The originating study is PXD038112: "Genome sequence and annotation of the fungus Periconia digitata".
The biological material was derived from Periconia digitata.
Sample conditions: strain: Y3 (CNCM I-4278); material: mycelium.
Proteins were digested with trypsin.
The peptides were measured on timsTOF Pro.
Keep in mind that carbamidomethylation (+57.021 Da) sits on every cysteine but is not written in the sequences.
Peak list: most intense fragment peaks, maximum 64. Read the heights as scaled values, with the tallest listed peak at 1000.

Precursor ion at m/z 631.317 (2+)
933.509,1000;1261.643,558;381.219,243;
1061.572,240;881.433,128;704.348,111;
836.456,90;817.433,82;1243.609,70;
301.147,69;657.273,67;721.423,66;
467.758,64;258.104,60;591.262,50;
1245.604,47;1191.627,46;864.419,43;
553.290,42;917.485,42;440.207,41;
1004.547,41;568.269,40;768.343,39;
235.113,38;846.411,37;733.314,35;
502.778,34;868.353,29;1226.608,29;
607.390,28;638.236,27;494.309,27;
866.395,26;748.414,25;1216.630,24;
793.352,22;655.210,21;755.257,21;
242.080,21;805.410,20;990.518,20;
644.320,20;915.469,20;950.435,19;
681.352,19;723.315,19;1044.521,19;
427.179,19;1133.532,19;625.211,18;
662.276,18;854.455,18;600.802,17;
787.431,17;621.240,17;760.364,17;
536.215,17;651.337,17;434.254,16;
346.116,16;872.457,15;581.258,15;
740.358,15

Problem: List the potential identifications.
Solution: AEGAPDNLIPHK, probability 0.90

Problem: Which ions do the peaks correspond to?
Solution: 258.104 b3, 381.219 y3, 494.309 y4, 502.778 y9²⁺, 607.390 y5, 638.236 b7-NH3, 721.423 y6, 740.358 a8, 768.343 b8, 836.456 y7, 864.419 b9-NH3, 881.433 b9, 933.509 y8, 1004.547 y9, 1044.521 y10-NH3, 1061.572 y10, 1261.643 precursor